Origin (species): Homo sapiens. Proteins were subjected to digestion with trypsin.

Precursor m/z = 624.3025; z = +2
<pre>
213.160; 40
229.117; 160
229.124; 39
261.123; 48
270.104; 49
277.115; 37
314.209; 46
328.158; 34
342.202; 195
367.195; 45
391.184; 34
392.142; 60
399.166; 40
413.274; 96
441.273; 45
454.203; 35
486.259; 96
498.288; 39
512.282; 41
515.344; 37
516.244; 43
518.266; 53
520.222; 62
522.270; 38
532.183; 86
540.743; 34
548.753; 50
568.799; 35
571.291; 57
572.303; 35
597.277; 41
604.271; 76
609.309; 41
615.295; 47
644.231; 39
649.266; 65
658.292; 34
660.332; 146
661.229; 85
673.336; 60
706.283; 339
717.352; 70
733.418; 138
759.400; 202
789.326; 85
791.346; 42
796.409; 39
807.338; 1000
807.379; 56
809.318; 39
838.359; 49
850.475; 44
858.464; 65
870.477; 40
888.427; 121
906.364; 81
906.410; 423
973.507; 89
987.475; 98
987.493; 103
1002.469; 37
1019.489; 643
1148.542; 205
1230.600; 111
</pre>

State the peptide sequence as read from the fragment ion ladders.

The precursor ion (m/z 624.3025, charge 2+) has a neutral mass of 1246.590 Da.

From a start of water plus a proton (19.018), the y ions read from the C-terminal end:
y ion 391.184: +372.166 = tentatively W + W
y ion 520.222: +129.038 = E
y ion 649.266: +129.044 = E
y ion 706.283: +57.017 = G
y ion 807.338: +101.055 = T
y ion 906.410: +99.072 = V
y ion 1019.489: +113.079 = L/I
y ion 1148.542: +129.053 = E
Interval from the last y ion to the full peptide (MH+): 99.06 = V

b ladder as read from the N-terminus, with a proton (1.007) as the base:
b2 229.117: +228.110 = tentatively D + L/I, or E + V, or M + P, order unknown
b3 342.202: +113.085 = L/I
b4 441.273: +99.071 = V

Reading, N- to C-terminus: VELVTGEE<gap 372.166> (unresolved stretches are given as masses). Any L could be I.

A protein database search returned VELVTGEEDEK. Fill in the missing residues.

DEK accounts for the 372.166 gap (calc. 372.164).
The peptide's calculated mass is 1246.593 Da.

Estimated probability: 0.99
Peak identities: 391.184: y3, 520.222: y4, 649.266: y5, 706.283: y6, 807.338: y7, 906.410: y8, 1019.489: y9, 1148.542: y10, 229.117: b2, 342.202: b3, 441.273: b4, 789.326: y7-H2O, 1002.469: y9-NH3, 314.209: a3, 413.274: a4, 615.295: prec-H2O^2+, 213.160: int(LV)